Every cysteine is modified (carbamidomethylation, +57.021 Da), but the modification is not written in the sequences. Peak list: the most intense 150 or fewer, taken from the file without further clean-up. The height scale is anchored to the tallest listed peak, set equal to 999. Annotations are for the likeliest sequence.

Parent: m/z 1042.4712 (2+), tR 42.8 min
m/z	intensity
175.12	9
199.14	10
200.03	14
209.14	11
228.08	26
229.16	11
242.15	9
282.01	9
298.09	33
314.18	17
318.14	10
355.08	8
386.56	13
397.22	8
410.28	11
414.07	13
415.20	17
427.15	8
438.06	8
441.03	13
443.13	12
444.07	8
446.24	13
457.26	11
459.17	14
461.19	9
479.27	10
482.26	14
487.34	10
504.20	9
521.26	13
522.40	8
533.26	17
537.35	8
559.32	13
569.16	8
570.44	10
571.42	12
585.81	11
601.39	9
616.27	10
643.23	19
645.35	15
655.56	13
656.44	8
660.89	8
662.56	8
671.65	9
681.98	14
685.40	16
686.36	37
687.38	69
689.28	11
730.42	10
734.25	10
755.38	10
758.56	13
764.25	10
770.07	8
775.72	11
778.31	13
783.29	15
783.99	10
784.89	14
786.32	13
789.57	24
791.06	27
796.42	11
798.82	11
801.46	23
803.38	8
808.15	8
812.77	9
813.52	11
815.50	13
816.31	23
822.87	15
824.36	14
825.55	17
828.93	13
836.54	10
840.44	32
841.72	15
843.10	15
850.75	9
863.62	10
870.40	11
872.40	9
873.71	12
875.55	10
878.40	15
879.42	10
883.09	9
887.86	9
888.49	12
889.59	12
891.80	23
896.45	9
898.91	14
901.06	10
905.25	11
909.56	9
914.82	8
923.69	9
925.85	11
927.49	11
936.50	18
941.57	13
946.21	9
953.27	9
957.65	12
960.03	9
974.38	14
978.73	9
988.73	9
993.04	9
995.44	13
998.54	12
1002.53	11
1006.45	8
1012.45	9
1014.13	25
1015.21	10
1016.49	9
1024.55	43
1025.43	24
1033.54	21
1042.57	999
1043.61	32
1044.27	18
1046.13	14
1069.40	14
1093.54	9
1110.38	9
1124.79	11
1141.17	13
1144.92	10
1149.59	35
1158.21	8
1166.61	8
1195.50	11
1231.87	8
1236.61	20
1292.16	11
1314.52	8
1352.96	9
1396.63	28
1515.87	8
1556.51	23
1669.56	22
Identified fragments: 175.12: a2 | 298.09: b3-H2O | 397.22: b4-H2O | 415.20: b4 | 601.39: y5 | 878.40: y7 | 879.42: y7 isotope | 1033.54: precursor-H2O++ | 1149.59: y10 | 1236.61: y11 | 1396.63: y12 | 1556.51: y13 | 1669.56: y14
Assignment: TTIVICCSPSSYNESETK(+8.01)
Confidence in the match: possible

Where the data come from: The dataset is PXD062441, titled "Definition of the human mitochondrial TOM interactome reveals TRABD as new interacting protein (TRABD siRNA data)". The sample derives from Homo sapiens. Sample conditions: strain: HEK293 Flp-In T-REx; material: whole cell lysate; medium: SILAC DMEM high glucose with 10% dialyzed FBS; time: 72 h after siRNA transfection; silac mix: TRABD siRNA versus non-targeting siRNA. The proteins underwent trypsin digestion. Peptides were fragmented with HCD and the spectra were recorded on Orbitrap Ascend. Fragment masses are of low resolution, good to about 0.5 m/z.